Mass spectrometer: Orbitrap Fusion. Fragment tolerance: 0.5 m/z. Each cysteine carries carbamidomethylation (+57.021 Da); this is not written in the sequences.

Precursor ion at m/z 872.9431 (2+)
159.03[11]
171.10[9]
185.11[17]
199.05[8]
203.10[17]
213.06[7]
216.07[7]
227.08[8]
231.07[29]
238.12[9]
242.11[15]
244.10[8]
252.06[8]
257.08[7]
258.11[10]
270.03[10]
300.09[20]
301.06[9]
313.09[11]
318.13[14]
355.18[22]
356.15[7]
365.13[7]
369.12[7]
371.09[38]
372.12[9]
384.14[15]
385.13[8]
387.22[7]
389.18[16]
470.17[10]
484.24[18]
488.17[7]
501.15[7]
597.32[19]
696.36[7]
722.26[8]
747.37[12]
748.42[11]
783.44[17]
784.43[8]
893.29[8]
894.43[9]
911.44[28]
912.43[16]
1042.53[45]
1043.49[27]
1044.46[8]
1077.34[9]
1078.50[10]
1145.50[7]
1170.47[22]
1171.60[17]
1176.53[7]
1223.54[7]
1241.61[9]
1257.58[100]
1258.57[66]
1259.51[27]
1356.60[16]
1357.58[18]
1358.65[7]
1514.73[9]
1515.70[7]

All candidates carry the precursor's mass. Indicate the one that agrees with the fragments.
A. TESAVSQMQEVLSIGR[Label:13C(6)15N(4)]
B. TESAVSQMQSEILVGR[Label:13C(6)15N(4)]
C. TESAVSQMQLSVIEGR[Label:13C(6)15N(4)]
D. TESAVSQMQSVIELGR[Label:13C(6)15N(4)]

D = TESAVSQMQSVIELGR[Label:13C(6)15N(4)].

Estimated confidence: 0.99
Peak labels:
185.11	y1
203.10	a2
213.06	b2-H2O
231.07	b2
242.11	y2
300.09	b3-H2O
318.13	b3
355.18	y3
356.15	y3 M+1
371.09	b4-H2O
372.12	b4-H2O M+1
389.18	b4
470.17	b5-H2O
484.24	y4
488.17	b5
597.32	y5
696.36	y6
783.44	y7
784.43	y7 M+1
894.43	y8-NH3
911.44	y8
912.43	y8 M+1
1042.53	y9
1043.49	y9 M+1
1170.47	y10
1171.60	y10 M+1
1257.58	y11
1258.57	y11 M+1
1356.60	y12
1514.73	y14
1515.70	y14 M+1